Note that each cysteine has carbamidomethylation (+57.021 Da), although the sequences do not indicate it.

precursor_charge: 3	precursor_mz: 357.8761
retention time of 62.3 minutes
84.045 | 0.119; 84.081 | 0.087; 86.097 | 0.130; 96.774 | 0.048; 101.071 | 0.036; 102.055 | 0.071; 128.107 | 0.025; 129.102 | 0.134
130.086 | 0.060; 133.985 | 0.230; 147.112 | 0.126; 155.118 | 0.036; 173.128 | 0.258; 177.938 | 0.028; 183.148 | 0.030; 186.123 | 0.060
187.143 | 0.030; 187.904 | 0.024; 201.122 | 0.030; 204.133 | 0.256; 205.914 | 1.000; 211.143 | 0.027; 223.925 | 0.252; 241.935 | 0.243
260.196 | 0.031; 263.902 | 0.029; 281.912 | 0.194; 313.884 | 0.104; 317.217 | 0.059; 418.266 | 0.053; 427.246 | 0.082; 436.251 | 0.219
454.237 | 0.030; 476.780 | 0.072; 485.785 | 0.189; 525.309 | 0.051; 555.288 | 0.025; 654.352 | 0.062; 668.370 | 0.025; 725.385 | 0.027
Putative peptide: TVRPAETIGK
Probability correct: 0.99
Alternative assignments: none found
Mods: none; Chemical formula: C46H82N14O15; Error: -1.8 ppm; Explained intensity: 47%; Cleavages seen: 7 of 9; Measured neutral mass: 1070.606 Da; Residues whose order the peaks leave open: R3-A5
Annotation:
147.112 y(1)
204.133 y(2)
317.217 y(3)
418.266 y(4)
436.251 y(8)^2+
485.785 y(9)^2+
201.122 b(2)
525.309 b(5)
654.352 b(6)
129.102 y(1)-H2O
130.086 y(1)-NH3
186.123 y(2)-H2O
427.246 y(8)-H2O^2+
476.780 y(9)-H2O^2+
173.128 a(2)
454.237 internal-RPAE
84.045 E-H2O immonium
84.081 K-NH3 immonium
86.097 L/I immonium
102.055 E immonium

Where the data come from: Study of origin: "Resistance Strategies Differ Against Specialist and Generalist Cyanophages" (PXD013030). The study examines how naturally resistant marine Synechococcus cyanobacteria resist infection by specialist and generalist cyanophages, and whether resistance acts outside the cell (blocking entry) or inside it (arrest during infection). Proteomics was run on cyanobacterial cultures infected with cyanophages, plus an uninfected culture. Sample details: organism: Synechococcus; treatment: cyanophage infection. The protease here was trypsin. The instrument was Q Exactive, and the fragmentation method was HCD.